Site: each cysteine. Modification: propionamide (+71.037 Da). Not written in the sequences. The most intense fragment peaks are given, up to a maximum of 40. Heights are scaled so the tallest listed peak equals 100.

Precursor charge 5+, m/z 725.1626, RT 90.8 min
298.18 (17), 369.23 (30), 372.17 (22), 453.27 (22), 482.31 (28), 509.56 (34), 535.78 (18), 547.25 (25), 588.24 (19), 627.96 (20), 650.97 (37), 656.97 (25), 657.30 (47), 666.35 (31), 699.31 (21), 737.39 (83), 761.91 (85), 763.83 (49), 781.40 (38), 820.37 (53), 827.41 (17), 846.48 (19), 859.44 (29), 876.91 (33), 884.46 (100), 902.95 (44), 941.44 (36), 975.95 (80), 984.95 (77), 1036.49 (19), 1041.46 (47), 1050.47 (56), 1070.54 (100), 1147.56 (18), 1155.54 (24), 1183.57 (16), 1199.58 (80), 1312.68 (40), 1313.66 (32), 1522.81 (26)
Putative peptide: SHFTDKETGQEHELIESMPLLEWFANNYKK, 90%
Modifications: none | Source protein: Eukaryotic peptide chain release factor subunit 1 (ETF1, P62495) | Location: 355-384 | Taxon: Homo sapiens
Labelled peaks: 372.17: b3; 453.27: int. PLLE; 509.56: b13^3; 535.78: y8^2; 547.25: b14^3; 588.24: b5; 627.96: b16^3; 656.97: b17^3; 657.30: b17^3 13C; 666.35: y5; 699.31: b12^2; 737.39: y6; 761.91: y12^2; 763.83: b13^2; 820.37: b14^2; 876.91: b15^2; 884.46: y7; 941.44: b16^2; 975.95: b17-H2O^2; 984.95: b17^2; 1041.46: b18-H2O^2; 1050.47: b18^2; 1070.54: y8; 1155.54: b20^2; 1199.58: y9; 1312.68: y10; 1522.81: y12

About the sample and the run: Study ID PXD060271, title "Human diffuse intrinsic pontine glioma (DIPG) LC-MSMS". The sample was obtained from Homo sapiens. Protease: trypsin. Spectra were recorded on Q Exactive HF using HCD fragmentation.